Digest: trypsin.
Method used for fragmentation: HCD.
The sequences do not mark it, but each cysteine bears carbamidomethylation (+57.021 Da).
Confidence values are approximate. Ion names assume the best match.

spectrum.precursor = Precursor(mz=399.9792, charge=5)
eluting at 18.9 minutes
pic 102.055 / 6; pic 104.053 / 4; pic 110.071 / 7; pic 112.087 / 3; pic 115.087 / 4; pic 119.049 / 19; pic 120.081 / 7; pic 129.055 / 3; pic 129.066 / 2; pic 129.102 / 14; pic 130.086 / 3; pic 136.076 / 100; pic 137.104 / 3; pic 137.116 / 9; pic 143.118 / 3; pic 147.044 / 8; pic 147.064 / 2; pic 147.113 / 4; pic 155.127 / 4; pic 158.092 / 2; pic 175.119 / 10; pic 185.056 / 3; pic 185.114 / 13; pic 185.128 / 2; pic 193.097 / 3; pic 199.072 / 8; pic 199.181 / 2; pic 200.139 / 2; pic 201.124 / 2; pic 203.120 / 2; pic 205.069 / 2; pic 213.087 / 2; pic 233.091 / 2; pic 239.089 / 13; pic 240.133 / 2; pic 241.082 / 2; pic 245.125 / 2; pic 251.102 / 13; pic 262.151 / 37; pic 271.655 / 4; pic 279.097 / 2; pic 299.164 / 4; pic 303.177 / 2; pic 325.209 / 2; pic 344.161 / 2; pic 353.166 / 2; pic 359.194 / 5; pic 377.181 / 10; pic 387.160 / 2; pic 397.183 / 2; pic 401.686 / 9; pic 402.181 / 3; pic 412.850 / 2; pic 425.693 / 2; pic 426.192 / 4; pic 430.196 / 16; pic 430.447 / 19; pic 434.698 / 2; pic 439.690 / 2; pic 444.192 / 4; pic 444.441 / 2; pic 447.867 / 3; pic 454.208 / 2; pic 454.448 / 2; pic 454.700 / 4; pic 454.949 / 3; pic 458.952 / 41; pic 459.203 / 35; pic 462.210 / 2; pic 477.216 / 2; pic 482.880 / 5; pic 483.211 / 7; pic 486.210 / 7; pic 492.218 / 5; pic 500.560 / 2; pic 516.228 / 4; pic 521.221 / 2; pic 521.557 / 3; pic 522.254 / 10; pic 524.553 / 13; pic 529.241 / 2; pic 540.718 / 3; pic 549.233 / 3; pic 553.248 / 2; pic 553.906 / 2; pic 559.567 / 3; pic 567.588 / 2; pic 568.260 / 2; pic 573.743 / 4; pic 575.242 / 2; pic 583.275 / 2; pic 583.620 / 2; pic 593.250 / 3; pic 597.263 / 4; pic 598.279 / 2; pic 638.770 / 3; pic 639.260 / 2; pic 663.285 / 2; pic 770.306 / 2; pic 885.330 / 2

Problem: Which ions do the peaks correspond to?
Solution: 175.119 [y1 +R]; 262.151 [y2 +S]; 377.181 [y3 +D]; 597.263 [y5 +GY]; 434.698 [y7++ +DR]; 516.228 [y8++ +Y]; 573.743 [y9++ +D]; 482.880 [y12+++ +GSR]; 279.097 [b2 +YD]; 425.693 [b7++]; 483.211 [b8++ +D]; 486.210 [b12+++]; 158.092 [y1-NH3]; 245.125 [y2-NH3]; 251.102 [a2]; 387.160 [internal DDR]; 492.218 [internal YDRG]; 112.087 [imm R-NH3]; 136.076 [imm Y]

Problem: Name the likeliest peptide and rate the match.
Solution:
1. YDDRGSRDYDRGYDSR	99%

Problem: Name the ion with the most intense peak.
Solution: m/z 136.076 is labelled imm Y, which refers to the immonium ion of tyrosine.

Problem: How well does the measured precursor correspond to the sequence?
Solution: +6.5 ppm, based on a calculated m/z of 399.9766.